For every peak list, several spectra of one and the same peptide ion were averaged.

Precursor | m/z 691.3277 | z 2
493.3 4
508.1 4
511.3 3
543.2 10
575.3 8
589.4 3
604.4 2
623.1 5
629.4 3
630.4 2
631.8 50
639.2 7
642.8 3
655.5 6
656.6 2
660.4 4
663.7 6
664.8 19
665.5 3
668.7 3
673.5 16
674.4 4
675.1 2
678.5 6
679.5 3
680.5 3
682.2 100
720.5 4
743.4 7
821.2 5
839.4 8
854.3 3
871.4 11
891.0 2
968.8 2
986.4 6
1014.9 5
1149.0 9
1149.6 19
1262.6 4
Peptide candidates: {"LGENESLQDYLT": "99%"}
PTMs: none; Chemical formula: C59H92N14O24; Monoisotopic mass: 1380.6409 Da; Source protein: U3 small nucleolar RNA-associated protein 10 (utp10, O60179); Position in protein: 1638-1649; Organism: Schizosaccharomyces pombe
Peaks accounted for: 493.3: y4-18, 511.3: y4, 543.2: b5, 639.2: y5, 682.2: precursor-18^2, 743.4: b7, 839.4: y7, 854.3: b8-17, 871.4: b8, 986.4: b9, 1149.6: b10, 1262.6: b11

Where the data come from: Biological source: Schizosaccharomyces pombe. The technique used to fragment the peptides was CID. Expect fragment mass errors of up to 0.5 m/z.